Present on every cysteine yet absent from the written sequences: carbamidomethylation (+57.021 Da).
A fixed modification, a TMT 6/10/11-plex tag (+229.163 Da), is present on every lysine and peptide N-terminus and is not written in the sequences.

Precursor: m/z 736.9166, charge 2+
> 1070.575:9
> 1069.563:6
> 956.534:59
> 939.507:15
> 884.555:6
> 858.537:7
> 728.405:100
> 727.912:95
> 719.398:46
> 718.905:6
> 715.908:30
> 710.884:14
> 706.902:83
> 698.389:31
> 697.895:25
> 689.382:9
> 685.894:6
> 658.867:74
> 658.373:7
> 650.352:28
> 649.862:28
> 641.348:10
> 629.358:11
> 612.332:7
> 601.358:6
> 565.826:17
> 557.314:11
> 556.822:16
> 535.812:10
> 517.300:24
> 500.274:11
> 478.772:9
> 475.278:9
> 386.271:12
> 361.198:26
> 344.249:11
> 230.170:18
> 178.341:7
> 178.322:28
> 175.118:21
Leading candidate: RNEVLDRWR
Est. probability: 98%
Next best: none in contention
PTMs: only the fixed ones | Calculated mass: 1471.8211 Da | Mass error: -1.7 ppm | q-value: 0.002 | Protein match: Spectrin alpha chain, non-erythrocytic 1 (SPTAN1, Q13813) | Observed mass: 1471.819 Da | Residues the ladder does not order: N2-E3, V4-D6
Annotation: 175.118 (y(1)); 230.170 (whole tag); 361.198 (y(2)); 386.271 (b(1)); 478.772 (b(6)++); 500.274 (y(3)-NH3); 517.300 (y(3)); 556.822 (b(7)++); 601.358 (a(3)); 612.332 (b(3)-NH3); 629.358 (b(3)); 641.348 (b(8)-NH3++); 649.862 (b(8)++); 727.912 (prec-H2O++); 728.405 (prec-NH3++); 939.507 (b(6)-NH3); 956.534 (b(6)); 1069.563 (y(8)-H2O)

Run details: Sample from Homo sapiens. For digestion, trypsin was used. Precursors were fragmented using HCD; instrument: Orbitrap Fusion Lumos.